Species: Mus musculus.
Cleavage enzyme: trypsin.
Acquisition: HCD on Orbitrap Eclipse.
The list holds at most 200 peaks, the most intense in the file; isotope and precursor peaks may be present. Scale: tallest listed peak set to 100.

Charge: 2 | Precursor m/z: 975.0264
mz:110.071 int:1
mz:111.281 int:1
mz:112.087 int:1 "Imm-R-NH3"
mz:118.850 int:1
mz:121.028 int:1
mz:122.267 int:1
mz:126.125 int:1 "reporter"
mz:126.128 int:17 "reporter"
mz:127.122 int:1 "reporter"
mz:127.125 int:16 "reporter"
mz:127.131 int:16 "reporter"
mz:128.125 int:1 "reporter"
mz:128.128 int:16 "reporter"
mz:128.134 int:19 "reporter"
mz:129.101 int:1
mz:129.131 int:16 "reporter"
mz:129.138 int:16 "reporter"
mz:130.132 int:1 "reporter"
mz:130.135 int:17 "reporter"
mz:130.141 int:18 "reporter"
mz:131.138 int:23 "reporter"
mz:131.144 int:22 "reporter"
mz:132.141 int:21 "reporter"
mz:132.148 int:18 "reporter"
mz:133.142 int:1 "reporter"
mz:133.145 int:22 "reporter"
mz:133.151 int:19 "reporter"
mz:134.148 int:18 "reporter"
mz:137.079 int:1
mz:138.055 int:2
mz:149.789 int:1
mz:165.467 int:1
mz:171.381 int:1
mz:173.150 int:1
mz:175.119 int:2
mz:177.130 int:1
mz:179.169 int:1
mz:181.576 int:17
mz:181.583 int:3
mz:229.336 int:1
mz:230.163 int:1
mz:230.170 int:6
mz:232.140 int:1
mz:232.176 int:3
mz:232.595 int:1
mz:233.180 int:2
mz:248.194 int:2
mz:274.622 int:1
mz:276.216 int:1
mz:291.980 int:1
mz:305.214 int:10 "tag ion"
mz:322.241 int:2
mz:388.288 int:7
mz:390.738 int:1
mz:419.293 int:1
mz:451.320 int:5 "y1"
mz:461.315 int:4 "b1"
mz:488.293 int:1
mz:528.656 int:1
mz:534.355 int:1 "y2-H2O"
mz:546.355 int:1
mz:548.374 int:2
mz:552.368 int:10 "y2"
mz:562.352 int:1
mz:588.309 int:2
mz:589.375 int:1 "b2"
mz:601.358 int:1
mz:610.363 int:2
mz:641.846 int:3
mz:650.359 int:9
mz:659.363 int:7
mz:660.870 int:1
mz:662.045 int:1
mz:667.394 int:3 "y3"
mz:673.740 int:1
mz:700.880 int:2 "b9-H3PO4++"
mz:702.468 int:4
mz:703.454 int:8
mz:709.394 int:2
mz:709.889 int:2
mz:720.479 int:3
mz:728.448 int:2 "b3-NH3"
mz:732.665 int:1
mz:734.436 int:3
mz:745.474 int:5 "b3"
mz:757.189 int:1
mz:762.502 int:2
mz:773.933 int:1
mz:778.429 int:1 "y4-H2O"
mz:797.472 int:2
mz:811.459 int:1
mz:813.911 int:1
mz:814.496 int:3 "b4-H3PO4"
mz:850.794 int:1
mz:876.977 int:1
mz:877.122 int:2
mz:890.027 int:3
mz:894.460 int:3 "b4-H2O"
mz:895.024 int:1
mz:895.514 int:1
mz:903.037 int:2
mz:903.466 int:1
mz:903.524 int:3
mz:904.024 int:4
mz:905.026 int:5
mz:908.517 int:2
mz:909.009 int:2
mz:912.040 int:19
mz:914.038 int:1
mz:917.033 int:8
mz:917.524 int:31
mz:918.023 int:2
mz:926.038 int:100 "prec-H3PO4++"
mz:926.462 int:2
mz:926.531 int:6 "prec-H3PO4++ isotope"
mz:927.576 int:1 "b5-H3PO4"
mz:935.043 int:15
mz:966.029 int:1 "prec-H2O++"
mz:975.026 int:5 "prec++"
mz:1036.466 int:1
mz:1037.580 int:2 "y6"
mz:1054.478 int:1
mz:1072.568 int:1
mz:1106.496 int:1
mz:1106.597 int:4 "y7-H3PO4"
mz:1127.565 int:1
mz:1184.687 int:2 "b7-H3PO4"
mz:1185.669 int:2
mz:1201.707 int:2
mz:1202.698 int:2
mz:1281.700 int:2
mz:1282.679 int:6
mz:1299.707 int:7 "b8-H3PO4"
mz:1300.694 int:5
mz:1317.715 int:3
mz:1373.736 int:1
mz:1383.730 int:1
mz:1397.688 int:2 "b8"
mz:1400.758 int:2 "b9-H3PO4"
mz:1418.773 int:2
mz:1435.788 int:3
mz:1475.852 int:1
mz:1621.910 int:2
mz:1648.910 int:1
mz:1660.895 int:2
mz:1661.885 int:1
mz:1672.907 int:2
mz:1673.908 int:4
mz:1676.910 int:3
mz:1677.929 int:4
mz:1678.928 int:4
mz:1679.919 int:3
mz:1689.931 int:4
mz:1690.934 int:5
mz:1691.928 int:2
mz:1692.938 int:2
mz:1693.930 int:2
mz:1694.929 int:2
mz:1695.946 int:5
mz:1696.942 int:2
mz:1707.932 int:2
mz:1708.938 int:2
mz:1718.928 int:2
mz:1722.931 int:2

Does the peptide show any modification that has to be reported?
Yes, it carries a TMTpro tag on the N-terminus, phosphorylation on S4 and a TMTpro tag on K10.

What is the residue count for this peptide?
It has 10 residues.

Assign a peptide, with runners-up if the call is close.
(+304.21)-RQRS(+79.97)IQEDTK(+304.21) (confidence 99%)

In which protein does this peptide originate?
EH domain-binding protein 1 (Ehbp1, Q69ZW3), residues 1035 to 1044.

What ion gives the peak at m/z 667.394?
m/z 667.394 = y3; the last 3 residues (DTK), charge 1+.

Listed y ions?
y1, y2, y3 and y6.